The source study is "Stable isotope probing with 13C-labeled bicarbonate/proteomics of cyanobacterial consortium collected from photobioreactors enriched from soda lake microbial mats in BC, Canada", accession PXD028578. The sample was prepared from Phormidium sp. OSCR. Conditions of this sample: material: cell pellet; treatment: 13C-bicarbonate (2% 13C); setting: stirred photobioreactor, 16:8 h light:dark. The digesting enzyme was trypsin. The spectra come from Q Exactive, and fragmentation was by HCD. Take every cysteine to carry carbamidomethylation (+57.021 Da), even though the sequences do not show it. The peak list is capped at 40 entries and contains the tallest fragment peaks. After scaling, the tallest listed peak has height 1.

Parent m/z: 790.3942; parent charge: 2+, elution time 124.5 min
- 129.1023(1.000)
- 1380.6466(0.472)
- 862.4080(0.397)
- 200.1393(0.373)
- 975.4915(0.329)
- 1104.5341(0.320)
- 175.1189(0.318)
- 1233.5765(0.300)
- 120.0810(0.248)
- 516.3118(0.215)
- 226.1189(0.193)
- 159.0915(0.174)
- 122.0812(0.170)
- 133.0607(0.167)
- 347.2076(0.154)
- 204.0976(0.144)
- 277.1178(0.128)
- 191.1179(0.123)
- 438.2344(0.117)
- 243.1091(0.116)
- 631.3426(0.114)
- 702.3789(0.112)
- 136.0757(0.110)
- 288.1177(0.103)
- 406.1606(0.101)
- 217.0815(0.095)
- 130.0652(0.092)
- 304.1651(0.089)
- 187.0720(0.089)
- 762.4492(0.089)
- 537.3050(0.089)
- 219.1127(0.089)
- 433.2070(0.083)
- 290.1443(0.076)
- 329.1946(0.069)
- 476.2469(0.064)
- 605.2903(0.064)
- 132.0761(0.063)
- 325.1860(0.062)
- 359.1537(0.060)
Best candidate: AKFEEICADLIDR (confidence 75%); AKFEELCADLIDR (confidence 25%)
Neutral mass: 1578.774 Da
Fragment assignments under the best match: 1380.6466 is y11; 862.4080 is y7; 200.1393 is b2; 975.4915 is y8; 1104.5341 is y9; 175.1189 is y1; 1233.5765 is y10; 120.0810 is immonium F; 516.3118 is y4; 347.2076 is b3; 277.1178 is internal FE; 631.3426 is y5; 702.3789 is y6; 406.1606 is internal FEE; 187.0720 is internal AD; 290.1443 is y2; 329.1946 is b3-H2O; 476.2469 is b4; 605.2903 is b5